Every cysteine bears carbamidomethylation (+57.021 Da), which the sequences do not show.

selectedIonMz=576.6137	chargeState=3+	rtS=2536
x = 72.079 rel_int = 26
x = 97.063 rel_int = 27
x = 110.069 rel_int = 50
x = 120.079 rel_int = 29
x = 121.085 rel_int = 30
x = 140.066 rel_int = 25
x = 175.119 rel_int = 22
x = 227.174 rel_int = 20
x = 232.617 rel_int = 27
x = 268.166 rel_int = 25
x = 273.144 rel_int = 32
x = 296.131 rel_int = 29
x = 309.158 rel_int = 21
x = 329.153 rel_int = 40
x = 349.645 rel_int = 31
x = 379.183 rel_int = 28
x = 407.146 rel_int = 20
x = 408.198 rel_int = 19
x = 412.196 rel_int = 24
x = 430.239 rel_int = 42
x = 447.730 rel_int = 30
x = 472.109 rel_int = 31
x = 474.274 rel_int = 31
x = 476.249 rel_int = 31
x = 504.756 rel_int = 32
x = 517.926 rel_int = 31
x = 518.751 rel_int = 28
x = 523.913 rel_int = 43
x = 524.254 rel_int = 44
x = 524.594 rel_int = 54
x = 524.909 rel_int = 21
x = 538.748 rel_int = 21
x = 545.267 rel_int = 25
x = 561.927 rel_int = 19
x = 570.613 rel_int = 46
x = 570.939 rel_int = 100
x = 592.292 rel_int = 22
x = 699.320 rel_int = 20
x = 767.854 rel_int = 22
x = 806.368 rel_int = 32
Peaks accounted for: 175.119 y1, 430.239 y4, 545.267 y5, 806.368 y7, 296.131 b3, 518.751 b9^2, 592.292 b10^2, 329.153 b6-NH3^2, 570.613 precursor-H2O^3, 570.939 precursor-NH3^3, 110.069 immonium H, 120.079 immonium F
Candidate: TGHQLHTFNFDSPAR 90%
Elemental formula: C76H110N24O23
Monoisotopic mass: 1726.8176 Da
Precursor mass error: +1.0 ppm
Intensity explained: 37%
Backbone bonds with an ion: 6 of 14
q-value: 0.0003
Precursor neutral mass: 1726.819 Da
Stretches of unproven order: T1-H3, Q4-F8, S12-A14

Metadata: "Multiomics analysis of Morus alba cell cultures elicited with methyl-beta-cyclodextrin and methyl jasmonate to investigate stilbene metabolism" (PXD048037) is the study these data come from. The sample was taken from Morus alba. Morus alba cell suspension cultures were elicited with methyl-beta-cyclodextrin plus methyl jasmonate to study stilbene biosynthesis. Elicited and control cultures were sampled over a time course, and label-free proteomics was run at 24, 48 and 72 hours alongside RNA-seq used to reannotate the genome. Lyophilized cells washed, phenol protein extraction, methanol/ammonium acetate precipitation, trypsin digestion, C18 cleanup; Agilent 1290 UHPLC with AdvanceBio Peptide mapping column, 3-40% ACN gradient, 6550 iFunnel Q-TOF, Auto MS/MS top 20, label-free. Digestion was done with trypsin. Setup: 6550 iFunnel Q-TOF LC/MS, CID.